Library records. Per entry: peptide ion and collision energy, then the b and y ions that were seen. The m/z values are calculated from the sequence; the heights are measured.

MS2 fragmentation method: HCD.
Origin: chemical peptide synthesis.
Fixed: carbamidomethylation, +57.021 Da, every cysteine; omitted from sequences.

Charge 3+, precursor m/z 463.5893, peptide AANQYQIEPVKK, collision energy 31
143.081 ... 341 "b2"
147.113 ... 203 "y1"
236.168 ... 108 "y4++"
257.124 ... 74 "b3"
275.208 ... 256 "y2"
357.231 ... 18 "y6++"
374.276 ... 47 "y3"
385.183 ... 142 "b4"
471.329 ... 1000 "y4"
502.792 ... 95 "y8++"
548.246 ... 147 "b5"
566.822 ... 87 "y9++"
600.372 ... 280 "y5"
623.843 ... 299 "y10++"
676.305 ... 116 "b6"
713.456 ... 372 "y6"
789.389 ... 24 "b7"
841.514 ... 188 "y7"
1004.578 ... 229 "y8"
1132.636 ... 25 "y9"

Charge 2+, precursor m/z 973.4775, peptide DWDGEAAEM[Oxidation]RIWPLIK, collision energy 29
147.113 ... 534 "y1"
260.197 ... 335 "y2"
302.114 ... 219 "b2"
470.334 ... 1000 "y4"
672.379 ... 234 "y11++"
738.814 ... 182 "b12++"
765.411 ... 606 "y13++"
787.341 ... 307 "b13++"
915.964 ... 227 "y15++"
1343.750 ... 289 "y11"
1476.621 ... 602 "b12"
1686.758 ... 239 "b14"

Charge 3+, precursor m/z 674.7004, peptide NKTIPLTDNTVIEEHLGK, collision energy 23
147.113 ... 20 "y1"
204.134 ... 76 "y2"
243.145 ... 190 "b2"
277.668 ... 16 "b5++"
317.218 ... 39 "y3"
334.211 ... 5 "b6++"
344.193 ... 83 "b3"
356.685 ... 8 "y6++"
384.734 ... 5 "b7++"
413.227 ... 100 "y7++"
442.248 ... 7 "b8++"
454.277 ... 47 "y4"
457.277 ... 306 "b4"
462.761 ... 74 "y8++"
499.269 ... 26 "b9++"
513.285 ... 46 "y9++"
549.793 ... 242 "b10++"
554.330 ... 7 "b5"
570.306 ... 52 "y10++"
583.320 ... 72 "y5"
599.327 ... 67 "b11++"
627.820 ... 44 "y11++"
655.869 ... 19 "b12++"
667.414 ... 52 "b6"
678.344 ... 55 "y12++"
712.362 ... 228 "y6"
720.391 ... 23 "b13++"
734.886 ... 9 "y13++"
768.461 ... 27 "b7"
783.412 ... 1000 "y14++"
825.446 ... 548 "y7"
839.954 ... 190 "y15++"
853.441 ... 47 "b15++"
883.488 ... 45 "b8"
890.478 ... 380 "y16++"
909.983 ... 75 "b16++"
924.515 ... 203 "y8"
938.494 ... 24 "b17++"
997.531 ... 37 "b9"
1025.563 ... 45 "y9"
1098.579 ... 67 "b10"
1139.605 ... 25 "y10"
1197.647 ... 45 "b11"
1254.632 ... 10 "y11"
1355.680 ... 17 "y12"

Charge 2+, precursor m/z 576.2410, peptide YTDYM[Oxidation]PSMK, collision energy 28
147.113 ... 105 "y1"
265.118 ... 321 "b2"
278.153 ... 42 "y2"
365.185 ... 26 "y3"
380.145 ... 117 "b3"
462.238 ... 459 "y4"
494.709 ... 43 "y8++"
609.273 ... 168 "y5"
690.244 ... 22 "b5"
772.337 ... 272 "y6"
887.364 ... 1000 "y7"
988.411 ... 562 "y8"

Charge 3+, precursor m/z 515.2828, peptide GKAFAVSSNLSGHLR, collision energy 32
175.119 ... 205 "y1"
186.124 ... 497 "b2"
213.135 ... 54 "y3++"
241.645 ... 49 "y4++"
257.161 ... 144 "b3"
285.161 ... 115 "y5++"
288.203 ... 94 "y2"
331.187 ... 16 "b7++"
341.703 ... 90 "y6++"
398.725 ... 55 "y7++"
404.229 ... 77 "b4"
425.262 ... 82 "y3"
431.725 ... 14 "b9++"
442.241 ... 68 "y8++"
475.266 ... 123 "b5"
482.283 ... 406 "y4"
485.757 ... 164 "y9++"
488.267 ... 27 "b10++"
535.291 ... 149 "y10++"
569.315 ... 1000 "y5"
570.810 ... 136 "y11++"
574.335 ... 148 "b6"
644.344 ... 105 "y12++"
661.367 ... 73 "b7"
679.862 ... 101 "y13++"
682.399 ... 196 "y6"
748.399 ... 30 "b8"
796.442 ... 126 "y7"
862.442 ... 128 "b9"
883.474 ... 148 "y8"
970.506 ... 310 "y9"
1069.575 ... 58 "y10"
1140.612 ... 42 "y11"

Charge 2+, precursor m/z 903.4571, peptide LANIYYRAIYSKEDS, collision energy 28
106.050 ... 69 "y1"
185.128 ... 273 "b2"
221.077 ... 43 "y2"
299.171 ... 1000 "b3"
350.119 ... 79 "y3"
412.255 ... 271 "b4"
478.214 ... 429 "y4"
483.264 ... 44 "b8++"
565.246 ... 570 "y5"
575.319 ... 60 "b5"
621.338 ... 30 "b10++"
697.833 ... 40 "y11++"
728.310 ... 365 "y6"
728.901 ... 45 "b12++"
738.382 ... 41 "b6"
754.375 ... 72 "y12++"
793.422 ... 771 "b13++"
811.396 ... 296 "y13++"
841.394 ... 42 "y7"
846.915 ... 154 "y14++"
850.936 ... 888 "b14++"
912.431 ... 48 "y8"
965.520 ... 156 "b8"
1068.532 ... 119 "y9"
1078.604 ... 616 "b9"
1231.595 ... 238 "y10"
1241.668 ... 605 "b10"
1328.700 ... 347 "b11"
1394.659 ... 336 "y11"
1456.795 ... 114 "b12"
1507.743 ... 45 "y12"
1621.786 ... 49 "y13"

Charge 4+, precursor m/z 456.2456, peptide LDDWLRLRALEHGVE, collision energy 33
148.060 ... 827 "y1"
229.118 ... 104 "b2"
247.129 ... 190 "y2"
304.150 ... 36 "y3"
441.209 ... 30 "y4"
493.612 ... 180 "y12+++"
506.944 ... 273 "b12+++"
512.283 ... 795 "y9++"
525.951 ... 182 "b13+++"
531.955 ... 271 "y13+++"
570.297 ... 1000 "y14+++"
590.333 ... 24 "y10++"
626.862 ... 50 "b10++"
691.383 ... 887 "b11++"
759.912 ... 32 "b12++"
788.423 ... 114 "b13++"

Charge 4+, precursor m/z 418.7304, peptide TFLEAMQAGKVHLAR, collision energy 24
175.119 ... 179 "y1"
246.156 ... 85 "y2"
248.653 ... 59 "y4++"
249.123 ... 308 "b2"
327.198 ... 102 "y9+++"
359.240 ... 85 "y3"
390.746 ... 195 "y7++"
394.557 ... 205 "y11+++"
426.264 ... 515 "y8++"
437.571 ... 114 "y12+++"
475.266 ... 1000 "y13+++"
490.293 ... 292 "y9++"
496.299 ... 227 "y4"
499.934 ... 332 "b14+++"
524.289 ... 117 "y14+++"
555.814 ... 239 "y10++"
562.287 ... 124 "b5"
591.332 ... 923 "y11++"
595.367 ... 119 "y5"
655.854 ... 459 "y12++"
780.484 ... 106 "y7"